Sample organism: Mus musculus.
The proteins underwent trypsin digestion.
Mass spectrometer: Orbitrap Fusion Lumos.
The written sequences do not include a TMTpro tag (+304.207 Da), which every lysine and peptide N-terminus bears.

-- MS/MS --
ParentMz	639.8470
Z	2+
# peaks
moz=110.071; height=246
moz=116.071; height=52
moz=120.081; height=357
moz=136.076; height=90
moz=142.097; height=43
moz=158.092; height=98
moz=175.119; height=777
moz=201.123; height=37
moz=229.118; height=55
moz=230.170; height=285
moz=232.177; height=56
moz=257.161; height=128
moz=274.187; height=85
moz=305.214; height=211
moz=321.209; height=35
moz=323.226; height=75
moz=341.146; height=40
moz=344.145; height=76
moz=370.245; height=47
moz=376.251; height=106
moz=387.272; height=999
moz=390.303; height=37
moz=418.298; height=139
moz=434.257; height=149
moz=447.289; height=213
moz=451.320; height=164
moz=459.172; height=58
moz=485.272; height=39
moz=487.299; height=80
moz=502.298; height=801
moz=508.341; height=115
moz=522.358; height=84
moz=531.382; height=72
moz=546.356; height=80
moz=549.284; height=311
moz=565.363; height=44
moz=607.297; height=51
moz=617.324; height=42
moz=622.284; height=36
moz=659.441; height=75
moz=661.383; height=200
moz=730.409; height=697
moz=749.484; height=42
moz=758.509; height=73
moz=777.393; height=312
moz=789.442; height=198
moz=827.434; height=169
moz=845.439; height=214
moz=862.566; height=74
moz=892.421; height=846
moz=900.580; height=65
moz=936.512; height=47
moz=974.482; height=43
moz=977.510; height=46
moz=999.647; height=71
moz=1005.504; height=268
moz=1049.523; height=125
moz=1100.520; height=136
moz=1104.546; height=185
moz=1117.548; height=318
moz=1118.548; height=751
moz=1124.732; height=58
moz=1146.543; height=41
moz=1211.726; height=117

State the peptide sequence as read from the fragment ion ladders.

A neutral mass of 1277.679 Da follows from the precursor at m/z 639.8470 with charge 2+.

y ladder, starting at 19.018 for water plus a proton, read from the C-terminus:
y1 175.119: +156.101 = R
y2 274.187: +99.068 = V
y3 387.272: +113.085 = L/I
y4 502.298: +115.026 = D
y5 617.324: +115.026 = D
y6 730.409: +113.085 = L/I
y7 845.439: +115.030 = D
Step from the last y ion to MH+: 433.25 = E with the terminal +304.21

b series (read from the N-terminus; start 1.007, a proton):
b1 434.257: +433.250 = E with the terminal +304.21
b2 549.284: +115.027 = D
b4 777.393: +228.109 = perhaps D + L/I, or E + V, or M + P (order unknown)
b5 892.421: +115.028 = D
b6 1005.504: +113.083 = L/I
(MH+ - H2O) less the final b ion: 255.17 = perhaps R + V (order unknown)

The matching peptide is EDLDDLVR; 1277.679 Da is its calculated mass. These steps cannot tell L from I.

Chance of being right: 99%
What each peak is: y1 +R at 175.119, y2 +V at 274.187, y3 +L at 387.272, y4 +D at 502.298, y5 +D at 617.324, y6 +L at 730.409, y7 +D at 845.439, b1 +E at 434.257, b2 +D at 549.284, b4 +LD at 777.393, b5 +D at 892.421, b6 +L at 1005.504, y1-NH3 at 158.092, y2-NH3 at 257.161, y3-NH3 at 370.245, y4-NH3 at 485.272, a6 at 977.510, internal DL-CO at 201.123, internal DL at 229.118, internal DLD at 344.145, internal DLDD at 459.172, tag ion at 305.214